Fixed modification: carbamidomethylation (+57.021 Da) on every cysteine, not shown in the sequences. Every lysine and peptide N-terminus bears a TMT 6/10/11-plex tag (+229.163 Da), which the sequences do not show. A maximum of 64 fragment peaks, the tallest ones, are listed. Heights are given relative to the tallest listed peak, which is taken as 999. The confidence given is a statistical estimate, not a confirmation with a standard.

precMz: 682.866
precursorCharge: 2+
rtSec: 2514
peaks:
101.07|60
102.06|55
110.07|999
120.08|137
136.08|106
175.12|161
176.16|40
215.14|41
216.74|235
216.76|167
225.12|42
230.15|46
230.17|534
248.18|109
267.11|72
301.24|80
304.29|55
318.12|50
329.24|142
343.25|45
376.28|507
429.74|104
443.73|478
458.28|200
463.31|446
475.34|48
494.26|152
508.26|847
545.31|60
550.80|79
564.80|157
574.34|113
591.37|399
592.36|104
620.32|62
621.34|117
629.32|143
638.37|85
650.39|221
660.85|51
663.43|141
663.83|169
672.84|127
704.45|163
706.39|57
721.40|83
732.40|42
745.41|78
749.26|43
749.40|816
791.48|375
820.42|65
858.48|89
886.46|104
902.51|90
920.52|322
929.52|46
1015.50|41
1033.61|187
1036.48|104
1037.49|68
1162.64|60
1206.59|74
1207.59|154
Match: VWTELATCR
Match probability: 0.90
Elemental formula: C57[13C]4H98N15[15N]O17S
Monoisotopic mass: 1363.7121 Da
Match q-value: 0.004
Protein's organism: Rattus norvegicus
Neutral mass: 1363.717 Da
Explained peaks: 230.17 (intact tag), 175.12 (y1), 329.24 (b1), 1036.48 (y8), 858.48 (b5), 301.24 (a1), 745.41 (b4), 620.32 (y5), 102.06 (immonium E), 318.12 (y2-NH3), 929.52 (b6)
Likely interfering peptide: LDYQHEIESLQSK/3 at m/z 683.38, with 376.28 (y1), 458.28 (b2), 463.31 (y2), 591.37 (y3), 621.34 (b3), 704.45 (y4), 749.40 (b4), 791.48 (y5), 886.46 (b5), 920.52 (y6), 1015.50 (b6), 1033.61 (y7), 1162.64 (y8)

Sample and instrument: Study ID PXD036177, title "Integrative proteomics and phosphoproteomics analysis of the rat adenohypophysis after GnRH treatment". The origin of the sample is Rattus norvegicus. The sample: material: adenohypophysis; multiplexed conditions: negative control and GnRH (gonadorelin) treated. The protease here was trypsin. MS2 spectra: HCD, acquired on Q Exactive HF.